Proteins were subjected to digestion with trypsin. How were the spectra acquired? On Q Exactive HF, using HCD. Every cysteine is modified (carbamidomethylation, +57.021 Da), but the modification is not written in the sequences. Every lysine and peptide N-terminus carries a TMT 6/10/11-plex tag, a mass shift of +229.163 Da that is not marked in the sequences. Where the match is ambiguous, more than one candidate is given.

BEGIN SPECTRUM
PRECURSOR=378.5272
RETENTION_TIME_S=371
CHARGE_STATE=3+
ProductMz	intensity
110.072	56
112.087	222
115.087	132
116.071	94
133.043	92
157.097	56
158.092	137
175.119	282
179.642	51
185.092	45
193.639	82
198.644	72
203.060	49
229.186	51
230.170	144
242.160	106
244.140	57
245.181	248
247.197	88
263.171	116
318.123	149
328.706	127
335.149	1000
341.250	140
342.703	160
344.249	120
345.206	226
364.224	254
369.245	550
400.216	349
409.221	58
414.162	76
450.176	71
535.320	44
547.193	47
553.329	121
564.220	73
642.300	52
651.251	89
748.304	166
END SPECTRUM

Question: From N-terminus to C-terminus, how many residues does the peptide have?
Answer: The peptide has 7 residues.

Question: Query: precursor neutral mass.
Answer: With 1.00728 as the proton mass, (m/z − 1.00728) × 3 = 1132.560 Da.

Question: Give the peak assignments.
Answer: 175.12 (y1), 335.15 (y2), 450.18 (y3), 564.22 (y4), 651.25 (y5), 748.30 (y6), 193.64 (b1++), 342.70 (b4++), 400.22 (b5++), 158.09 (y1-NH3), 318.12 (y2-NH3), 547.19 (y4-NH3), 553.33 (b3-NH3), 157.10 (internal-PS-CO), 185.09 (internal-PS), 414.16 (internal-PSND), 112.09 (R-NH3 immonium), 133.04 (C(cam) immonium), 230.17 (tag ion)

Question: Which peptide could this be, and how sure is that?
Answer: RPSNDCR
Probability: 0.99

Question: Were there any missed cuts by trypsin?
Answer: No missed cleavages.

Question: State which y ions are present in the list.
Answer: y1, y2, y3, y4, y5 and y6.

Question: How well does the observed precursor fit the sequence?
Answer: Referenced to the computed m/z of 378.5276, the error is -1.1 ppm.

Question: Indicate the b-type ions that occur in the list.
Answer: b1, b4 and b5.